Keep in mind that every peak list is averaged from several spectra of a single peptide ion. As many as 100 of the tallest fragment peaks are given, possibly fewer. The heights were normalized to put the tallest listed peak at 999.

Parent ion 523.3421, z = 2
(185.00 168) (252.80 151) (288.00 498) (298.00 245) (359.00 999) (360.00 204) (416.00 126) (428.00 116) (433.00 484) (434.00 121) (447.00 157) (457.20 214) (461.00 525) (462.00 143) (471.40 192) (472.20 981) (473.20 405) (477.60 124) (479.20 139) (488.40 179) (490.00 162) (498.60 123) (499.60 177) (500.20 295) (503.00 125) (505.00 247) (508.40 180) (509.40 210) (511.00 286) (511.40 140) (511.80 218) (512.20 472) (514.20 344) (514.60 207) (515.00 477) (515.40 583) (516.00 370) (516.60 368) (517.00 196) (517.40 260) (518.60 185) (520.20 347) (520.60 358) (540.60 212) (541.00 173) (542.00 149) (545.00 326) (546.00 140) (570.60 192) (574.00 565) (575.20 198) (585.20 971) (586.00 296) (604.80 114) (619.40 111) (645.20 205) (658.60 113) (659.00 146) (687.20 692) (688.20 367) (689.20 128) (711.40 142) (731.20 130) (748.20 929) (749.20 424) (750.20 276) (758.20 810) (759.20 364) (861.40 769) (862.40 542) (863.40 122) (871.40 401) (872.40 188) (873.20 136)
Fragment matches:
y(2): 288.00
y(3): 359.00
y(4): 472.20
y(5): 585.20
y(6): 748.20
y(7): 861.40
b(2): 185.00
b(3): 298.00
b(4): 461.00
b(5): 574.00
b(6): 687.20
b(7): 758.20
b(8): 871.40
p-H2O++: 514.20
y(3) iso1: 360.00
b(4) iso1: 462.00
y(4) iso1: 473.20
b(6) iso1: 688.20
y(6) iso1: 749.20
b(7) iso1: 759.20
y(7) iso1: 862.40
b(8) iso1: 872.40
Sequence: LALYILALR
Reliability: near certain, 99%
Elemental formula: C51H88N12O11
Theoretical neutral mass: 1044.6696 Da
Matched intensity: 51%
Order not shown by the fragments: L1-A2

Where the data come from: The sample is from Danio rerio. Fragmentation = CID. Fragment m/z values are accurate only to about 0.5.